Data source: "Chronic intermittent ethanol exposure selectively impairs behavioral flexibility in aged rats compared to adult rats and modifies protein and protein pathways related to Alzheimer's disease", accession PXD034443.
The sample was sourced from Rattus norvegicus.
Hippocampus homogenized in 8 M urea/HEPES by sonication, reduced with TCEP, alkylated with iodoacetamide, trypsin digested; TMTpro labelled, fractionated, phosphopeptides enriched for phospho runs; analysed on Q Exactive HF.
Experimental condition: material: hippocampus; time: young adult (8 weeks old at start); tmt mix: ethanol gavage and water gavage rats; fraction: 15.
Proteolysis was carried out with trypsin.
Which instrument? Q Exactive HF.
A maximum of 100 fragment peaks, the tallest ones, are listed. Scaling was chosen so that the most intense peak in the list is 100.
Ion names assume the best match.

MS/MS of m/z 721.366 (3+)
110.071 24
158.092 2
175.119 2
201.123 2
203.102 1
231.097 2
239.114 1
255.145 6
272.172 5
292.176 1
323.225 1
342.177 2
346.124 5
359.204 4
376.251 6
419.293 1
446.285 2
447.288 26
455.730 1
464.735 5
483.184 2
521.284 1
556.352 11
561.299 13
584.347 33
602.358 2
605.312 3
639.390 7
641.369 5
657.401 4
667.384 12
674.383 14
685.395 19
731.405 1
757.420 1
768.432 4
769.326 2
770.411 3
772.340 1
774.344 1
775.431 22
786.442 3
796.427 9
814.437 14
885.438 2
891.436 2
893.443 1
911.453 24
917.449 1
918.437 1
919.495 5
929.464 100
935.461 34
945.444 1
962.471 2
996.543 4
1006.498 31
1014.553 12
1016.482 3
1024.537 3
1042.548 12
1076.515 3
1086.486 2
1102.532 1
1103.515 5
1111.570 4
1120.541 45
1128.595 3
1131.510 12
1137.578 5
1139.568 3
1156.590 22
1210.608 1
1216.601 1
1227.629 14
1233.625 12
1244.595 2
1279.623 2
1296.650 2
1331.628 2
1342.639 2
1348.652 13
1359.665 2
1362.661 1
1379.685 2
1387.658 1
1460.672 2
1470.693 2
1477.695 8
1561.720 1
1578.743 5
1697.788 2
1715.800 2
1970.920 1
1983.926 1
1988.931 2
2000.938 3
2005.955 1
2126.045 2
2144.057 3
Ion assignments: y1 +R 175.119, y2 +P 272.172, y3 +S 359.204, y5 +TT 561.299, y6 +L 674.383, y7 +T 775.431, y8 +C(+57.02) 935.461, y9 +A 1006.498, y10 +N 1120.541, y11 +I 1233.625, y12 +D 1348.652, y13 +E 1477.695, y14 +T 1578.743, y15 +H 1715.800, b1 +(+304.21)-A 376.251, b2 +A 447.288, b3 +H 584.347, b4 +T 685.395, b5 +E 814.437, b6 +D 929.464, b7 +I 1042.548, b8 +N 1156.590, b9 +A 1227.629, b10 +C(+57.02) 1387.658, y1-17 158.092, y2-17 255.145, y3-17 342.177, y7-18 757.420, y8-18 917.449, y8-17 918.437, y10-18 1102.532, y10-17 1103.515, y11-17 1216.601, y12-17 1331.628, y13-17 1460.672, y14-17 1561.720, y15-18 1697.788, b4-18 667.384, b5-18 796.427, b6-18 911.453, b7-18 1024.537, b8-17 1139.568, b9-17 1210.608, b9-18^2+ 605.312, b11-18 1470.693, b14-18^2+ 893.443, a2 419.293, a3 556.352, a4 657.401, a5 786.442, a7 1014.553, a8 1128.595, a10 1359.665, int TT 203.102, int TE 231.097, int HT 239.114, int TED 346.124, int HTED 483.184, H immonium 110.071
Top hit: (+304.21)-AAHTEDINAC(+57.02)TLTTSPR
Certainty: confident, 99%
Calculated mass: 2161.0758 Da | Share of listed intensity explained: 85% | Bond coverage: 15 of 16 | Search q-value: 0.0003 | Order taken from the database: none